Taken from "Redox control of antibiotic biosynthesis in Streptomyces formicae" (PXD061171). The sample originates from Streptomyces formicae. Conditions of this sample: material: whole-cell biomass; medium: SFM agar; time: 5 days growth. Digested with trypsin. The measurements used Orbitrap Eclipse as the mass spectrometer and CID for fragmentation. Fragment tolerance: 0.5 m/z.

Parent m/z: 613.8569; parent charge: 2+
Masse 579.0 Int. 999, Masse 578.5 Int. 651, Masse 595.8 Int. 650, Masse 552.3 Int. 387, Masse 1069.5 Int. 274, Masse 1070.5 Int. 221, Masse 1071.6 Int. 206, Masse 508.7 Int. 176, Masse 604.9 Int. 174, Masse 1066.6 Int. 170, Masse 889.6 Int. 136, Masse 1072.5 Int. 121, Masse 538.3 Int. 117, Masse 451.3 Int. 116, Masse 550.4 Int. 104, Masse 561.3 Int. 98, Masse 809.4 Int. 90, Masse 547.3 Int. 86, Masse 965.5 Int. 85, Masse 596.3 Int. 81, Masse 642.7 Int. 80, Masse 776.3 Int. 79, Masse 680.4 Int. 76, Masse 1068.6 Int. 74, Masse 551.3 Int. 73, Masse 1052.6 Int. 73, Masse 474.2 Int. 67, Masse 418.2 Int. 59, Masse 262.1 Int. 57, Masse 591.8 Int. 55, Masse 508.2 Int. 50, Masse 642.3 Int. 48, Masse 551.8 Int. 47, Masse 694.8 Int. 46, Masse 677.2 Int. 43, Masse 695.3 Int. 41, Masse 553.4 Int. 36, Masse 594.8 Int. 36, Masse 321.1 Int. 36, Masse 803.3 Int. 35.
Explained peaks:
mz,ion
604.9,precursor-H2O++
889.6,b6
451.3,y3
809.4,y7
547.3,b2
776.3,b5
680.4,y6
1052.6,b7
418.2,b1
508.2,y4
321.1,y2-NH3
Suggested sequence: (tmtpro)-LEATGLYR
Confidence: 90%
Calculated mass: 1225.6991 Da; Precursor error: +0.1 ppm; Intensity explained: 16%; Bond coverage: 6 of 7; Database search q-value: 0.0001; Taxon: Streptomyces formicae; Residues the ladder does not order: A3-T4